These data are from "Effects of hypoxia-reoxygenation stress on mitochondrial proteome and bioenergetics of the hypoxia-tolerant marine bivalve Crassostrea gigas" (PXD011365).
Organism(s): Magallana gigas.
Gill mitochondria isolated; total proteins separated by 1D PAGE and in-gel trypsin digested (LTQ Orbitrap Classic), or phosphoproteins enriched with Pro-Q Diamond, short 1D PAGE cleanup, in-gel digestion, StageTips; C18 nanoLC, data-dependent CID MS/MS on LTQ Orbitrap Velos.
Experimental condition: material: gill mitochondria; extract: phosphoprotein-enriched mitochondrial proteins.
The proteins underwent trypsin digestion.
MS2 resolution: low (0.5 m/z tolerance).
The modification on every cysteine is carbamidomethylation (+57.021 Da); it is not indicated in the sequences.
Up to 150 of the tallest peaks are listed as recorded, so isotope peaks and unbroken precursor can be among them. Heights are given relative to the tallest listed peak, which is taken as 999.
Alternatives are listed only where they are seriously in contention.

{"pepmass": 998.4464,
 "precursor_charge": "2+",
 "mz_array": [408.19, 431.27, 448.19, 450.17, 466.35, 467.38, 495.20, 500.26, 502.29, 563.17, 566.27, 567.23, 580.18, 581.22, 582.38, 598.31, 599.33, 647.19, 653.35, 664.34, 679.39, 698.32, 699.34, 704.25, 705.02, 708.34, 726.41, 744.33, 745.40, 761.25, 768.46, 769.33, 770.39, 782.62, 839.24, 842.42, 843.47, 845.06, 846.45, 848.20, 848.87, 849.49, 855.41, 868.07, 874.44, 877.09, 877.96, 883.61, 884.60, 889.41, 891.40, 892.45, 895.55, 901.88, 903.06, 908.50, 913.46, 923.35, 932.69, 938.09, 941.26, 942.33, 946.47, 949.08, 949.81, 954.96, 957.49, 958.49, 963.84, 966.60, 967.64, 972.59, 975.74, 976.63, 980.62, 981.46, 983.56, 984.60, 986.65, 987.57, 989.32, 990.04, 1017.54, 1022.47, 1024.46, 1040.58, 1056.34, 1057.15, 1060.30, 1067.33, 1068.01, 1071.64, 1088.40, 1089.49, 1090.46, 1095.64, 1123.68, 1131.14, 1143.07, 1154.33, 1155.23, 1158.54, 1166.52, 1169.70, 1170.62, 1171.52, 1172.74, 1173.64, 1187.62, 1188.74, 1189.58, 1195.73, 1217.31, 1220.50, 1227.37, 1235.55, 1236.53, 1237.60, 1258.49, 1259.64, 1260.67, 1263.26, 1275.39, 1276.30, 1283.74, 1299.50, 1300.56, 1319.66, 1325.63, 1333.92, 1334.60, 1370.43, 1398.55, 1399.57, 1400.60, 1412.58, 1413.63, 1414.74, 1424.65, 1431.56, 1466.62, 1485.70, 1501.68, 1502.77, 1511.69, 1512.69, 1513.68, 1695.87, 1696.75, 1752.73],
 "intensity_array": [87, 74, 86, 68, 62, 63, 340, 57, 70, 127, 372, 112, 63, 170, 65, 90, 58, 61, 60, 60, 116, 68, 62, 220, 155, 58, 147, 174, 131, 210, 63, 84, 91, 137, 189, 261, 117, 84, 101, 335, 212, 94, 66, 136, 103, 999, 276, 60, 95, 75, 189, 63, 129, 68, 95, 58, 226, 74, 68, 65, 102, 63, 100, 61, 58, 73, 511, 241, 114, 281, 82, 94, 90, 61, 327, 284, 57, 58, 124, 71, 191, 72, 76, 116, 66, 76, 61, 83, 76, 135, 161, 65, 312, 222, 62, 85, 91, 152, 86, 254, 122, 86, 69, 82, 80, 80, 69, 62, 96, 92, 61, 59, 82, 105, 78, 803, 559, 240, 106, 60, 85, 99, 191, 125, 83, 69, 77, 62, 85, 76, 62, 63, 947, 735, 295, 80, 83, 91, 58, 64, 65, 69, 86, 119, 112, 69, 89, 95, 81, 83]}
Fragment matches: [(408.19, "y3"), (495.20, "y4"), (566.27, "y5"), (679.39, "y6"), (842.42, "y7"), (957.49, "y8"), (1088.40, "y9"), (1235.55, "y10"), (1398.55, "y11"), (1511.69, "y12"), (1695.87, "y14"), (848.20, "y14^2"), (1752.73, "y15"), (877.09, "y15^2"), (598.31, "b6"), (761.25, "b7"), (908.50, "b8"), (1501.68, "b13"), (580.18, "b6-18"), (581.22, "b6-17"), (744.33, "b7-17"), (891.40, "b8-17"), (1022.47, "b9-17"), (1299.50, "b11-18"), (1300.56, "b11-17"), (1412.58, "b12-18"), (1413.63, "b12-17"), (989.32, "precursor-18^2"), (567.23, "y5 M+1"), (582.38, "b6-17 M+1"), (843.47, "y7 M+1"), (892.45, "b8-17 M+1"), (958.49, "y8 M+1"), (1089.49, "y9 M+1"), (1236.53, "y10 M+1"), (1399.57, "y11 M+1"), (1414.74, "b12-17 M+1"), (1512.69, "y12 M+1"), (1696.75, "y14 M+1")]
Candidate peptides:
1. NEGPSLYFMDYLASM[Oxidation]NK (99%)
Modifications: oxidation on M15
Calculated monoisotopic mass: 1994.8754 Da
Neutral mass: 1994.878 Da
Stretches of unproven order: N1-E2, P4-S5, M15-K17